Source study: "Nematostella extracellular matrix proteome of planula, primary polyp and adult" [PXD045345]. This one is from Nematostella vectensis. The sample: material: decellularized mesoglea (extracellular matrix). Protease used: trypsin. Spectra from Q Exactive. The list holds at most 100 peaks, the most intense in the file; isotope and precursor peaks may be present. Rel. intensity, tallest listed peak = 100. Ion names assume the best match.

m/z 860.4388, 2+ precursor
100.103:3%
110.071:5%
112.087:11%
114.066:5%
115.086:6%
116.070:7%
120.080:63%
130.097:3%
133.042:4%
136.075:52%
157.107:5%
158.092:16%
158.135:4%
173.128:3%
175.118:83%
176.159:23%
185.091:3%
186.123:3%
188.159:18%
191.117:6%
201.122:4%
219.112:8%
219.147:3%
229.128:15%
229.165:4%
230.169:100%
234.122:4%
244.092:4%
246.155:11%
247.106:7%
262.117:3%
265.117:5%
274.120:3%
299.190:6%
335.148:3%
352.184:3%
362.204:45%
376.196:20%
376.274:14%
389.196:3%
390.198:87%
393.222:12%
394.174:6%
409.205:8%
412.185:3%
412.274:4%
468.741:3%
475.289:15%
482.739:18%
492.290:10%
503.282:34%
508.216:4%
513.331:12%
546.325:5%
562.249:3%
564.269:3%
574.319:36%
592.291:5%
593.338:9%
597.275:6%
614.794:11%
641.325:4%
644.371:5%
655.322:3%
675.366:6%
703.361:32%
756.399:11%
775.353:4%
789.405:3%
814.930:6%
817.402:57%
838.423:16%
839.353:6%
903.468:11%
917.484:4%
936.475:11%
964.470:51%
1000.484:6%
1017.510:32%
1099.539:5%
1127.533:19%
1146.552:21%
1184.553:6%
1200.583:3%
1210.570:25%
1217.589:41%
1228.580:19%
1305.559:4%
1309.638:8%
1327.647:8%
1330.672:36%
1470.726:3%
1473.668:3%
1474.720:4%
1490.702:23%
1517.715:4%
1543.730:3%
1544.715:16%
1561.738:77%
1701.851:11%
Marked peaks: y1 +R at 175.118; y2 +A at 246.155; y3 +F at 393.222; y4 +V at 492.290; y5 +T at 593.338; y6 +Y at 756.399; y7 +F at 903.468; y8 +N at 1017.510; y9 +E at 1146.552; y10 +A at 1217.589; y11 +L at 1330.672; b1 +(tmt)-C(cam) at 390.198; b2 +L at 503.282; b3 +A at 574.319; b4 +E at 703.361; b5 +N at 817.402; b6 +F at 964.470; b7 +Y at 1127.533; b8 +T at 1228.580; b9 +V at 1327.647; b10 +F at 1474.720; y1-H2O at 157.107; y1-NH3 at 158.092; y2-NH3 at 229.128; y3-NH3 at 376.196; y8-NH3 at 1000.484; b8-H2O at 1210.570; b9-H2O at 1309.638; a1 at 362.204; a2 at 475.289; a3 at 546.325; a4 at 675.366; a5 at 789.405; a6 at 936.475; a7 at 1099.539; a8 at 1200.583; int TV-CO at 173.128; int FA-CO at 191.117; int TV at 201.122; int FA at 219.112; int NF-CO at 234.122; int EN at 244.092; int YT-H2O at 247.106; int NF at 262.117; int YT at 265.117; int FYT-H2O at 394.174; int FYT at 412.185; imm. R-NH3 at 112.087; imm. F at 120.080; imm. C(cam) at 133.042; imm. Y at 136.075; tag ion at 230.169
Best candidate: (tmt)-C(cam)LAENFYTVFAR (0.99)
Modifications: a TMT 6/10/11-plex tag on the N-terminus and carbamidomethylation on C1; Formula: C76[13C]4H119N18[15N]O21S; Error: -1.3 ppm; Share of listed intensity explained: 74%; Bond coverage: 11 of 11; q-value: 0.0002